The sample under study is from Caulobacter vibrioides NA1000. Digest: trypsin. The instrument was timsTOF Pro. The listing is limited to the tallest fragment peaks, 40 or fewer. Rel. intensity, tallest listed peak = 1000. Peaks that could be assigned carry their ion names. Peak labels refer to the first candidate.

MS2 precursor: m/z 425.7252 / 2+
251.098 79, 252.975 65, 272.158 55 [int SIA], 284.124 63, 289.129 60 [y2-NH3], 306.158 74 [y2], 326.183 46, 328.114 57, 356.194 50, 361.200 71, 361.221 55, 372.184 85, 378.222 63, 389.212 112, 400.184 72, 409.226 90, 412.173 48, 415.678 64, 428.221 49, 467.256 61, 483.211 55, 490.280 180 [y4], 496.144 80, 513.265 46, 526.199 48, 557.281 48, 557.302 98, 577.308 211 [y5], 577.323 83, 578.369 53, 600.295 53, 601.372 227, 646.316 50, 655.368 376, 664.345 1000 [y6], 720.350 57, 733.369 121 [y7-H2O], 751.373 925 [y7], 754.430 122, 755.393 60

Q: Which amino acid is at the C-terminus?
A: Arginine (R)

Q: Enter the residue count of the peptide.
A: 8 amino acid residues.

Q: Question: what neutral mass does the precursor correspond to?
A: 849.436 Da. Working: subtract the proton mass 1.00728 from the m/z, then multiply by 2.

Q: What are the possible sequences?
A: VSSSIAMR
Match probability: 99%
Also possible: -

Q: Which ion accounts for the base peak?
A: The ion observed at m/z 664.345 is y6. It represents the last 6 residues (SSIAMR), charge 1+.